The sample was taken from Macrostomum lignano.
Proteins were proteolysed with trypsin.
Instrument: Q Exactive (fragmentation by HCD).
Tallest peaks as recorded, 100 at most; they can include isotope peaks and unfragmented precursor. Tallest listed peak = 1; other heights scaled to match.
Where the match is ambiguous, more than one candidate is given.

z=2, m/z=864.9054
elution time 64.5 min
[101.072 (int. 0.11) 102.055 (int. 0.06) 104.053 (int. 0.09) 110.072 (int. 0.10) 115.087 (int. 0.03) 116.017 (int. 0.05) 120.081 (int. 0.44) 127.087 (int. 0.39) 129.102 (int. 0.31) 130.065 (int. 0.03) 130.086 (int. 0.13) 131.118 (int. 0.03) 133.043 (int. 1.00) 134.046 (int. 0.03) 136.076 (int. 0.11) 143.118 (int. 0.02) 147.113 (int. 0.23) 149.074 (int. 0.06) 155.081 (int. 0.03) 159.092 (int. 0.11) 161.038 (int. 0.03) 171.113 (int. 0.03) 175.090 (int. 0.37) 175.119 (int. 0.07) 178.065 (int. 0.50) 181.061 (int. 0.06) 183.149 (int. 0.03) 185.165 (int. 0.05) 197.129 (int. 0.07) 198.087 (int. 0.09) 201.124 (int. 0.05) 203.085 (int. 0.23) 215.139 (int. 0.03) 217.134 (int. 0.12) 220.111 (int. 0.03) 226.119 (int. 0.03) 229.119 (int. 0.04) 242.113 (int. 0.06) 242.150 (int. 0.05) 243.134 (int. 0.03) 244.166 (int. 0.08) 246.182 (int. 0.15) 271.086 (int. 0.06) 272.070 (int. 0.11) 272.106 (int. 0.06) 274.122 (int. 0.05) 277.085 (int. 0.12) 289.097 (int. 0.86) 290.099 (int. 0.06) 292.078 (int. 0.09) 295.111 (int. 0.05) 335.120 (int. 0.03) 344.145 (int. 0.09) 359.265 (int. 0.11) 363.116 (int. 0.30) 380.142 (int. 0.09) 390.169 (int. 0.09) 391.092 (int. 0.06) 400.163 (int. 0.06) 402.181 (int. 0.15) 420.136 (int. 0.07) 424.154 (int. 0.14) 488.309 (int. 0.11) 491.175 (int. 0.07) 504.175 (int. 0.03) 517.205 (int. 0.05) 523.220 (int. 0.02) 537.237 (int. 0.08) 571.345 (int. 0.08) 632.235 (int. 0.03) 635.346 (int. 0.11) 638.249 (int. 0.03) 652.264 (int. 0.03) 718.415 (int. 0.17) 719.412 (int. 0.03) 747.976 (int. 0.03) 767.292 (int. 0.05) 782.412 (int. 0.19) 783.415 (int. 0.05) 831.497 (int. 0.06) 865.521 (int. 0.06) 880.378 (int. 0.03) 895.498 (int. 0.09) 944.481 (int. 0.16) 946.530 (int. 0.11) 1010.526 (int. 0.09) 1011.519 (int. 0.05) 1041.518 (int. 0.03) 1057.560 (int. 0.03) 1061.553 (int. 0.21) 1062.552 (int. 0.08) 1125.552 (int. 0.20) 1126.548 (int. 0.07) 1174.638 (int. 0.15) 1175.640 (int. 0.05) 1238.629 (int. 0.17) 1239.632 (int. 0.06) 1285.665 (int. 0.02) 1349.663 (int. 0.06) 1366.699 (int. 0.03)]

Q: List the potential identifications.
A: AMC(+57.02)QLDDIFM(+15.99)ELVK
Probability: 0.99
Runners-up: -

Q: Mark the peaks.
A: 147.113: y(1) | 246.182: y(2) | 359.265: y(3) | 488.309: y(4) | 635.346: y(5) | 782.412: y(6) | 895.498: y(7) | 1010.526: y(8) | 1125.552: y(9) | 1238.629: y(10) | 1366.699: y(11) | 203.085: b(2) | 363.116: b(3) | 491.175: b(4) | 129.102: y(1)-H2O | 130.086: y(1)-NH3 | 571.345: y(5)-CH4SO | 718.415: y(6)-CH4SO | 831.497: y(7)-CH4SO | 946.530: y(8)-CH4SO | 1061.553: y(9)-CH4SO | 1174.638: y(10)-CH4SO | 1349.663: y(11)-NH3 | 175.090: a(2) | 335.120: a(3) | 344.145: int. LDD | 390.169: int. M(+15.99)EL | 402.181: int. C(+57.02)QL | 420.136: int. MC(+57.02)Q | 424.154: int. FM(+15.99)E | 517.205: int. C(+57.02)QLD | 523.220: int. DIFM(+15.99) | 537.237: int. IFM(+15.99)E | 101.072: immonium Q | 102.055: immonium E | 104.053: immonium M | 120.081: immonium F | 133.043: immonium C(cam) | 134.046: immonium C(cam) isotope | 719.412: y(6)-CH4SO isotope | 783.415: y(6) isotope | 1062.552: y(9)-CH4SO isotope | 1126.548: y(9) isotope | 1175.640: y(10)-CH4SO isotope | 1239.632: y(10) isotope

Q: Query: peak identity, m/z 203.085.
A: The peak at m/z 203.085 belongs to b(2), i.e. the first 2 residues (AM), charge 1+.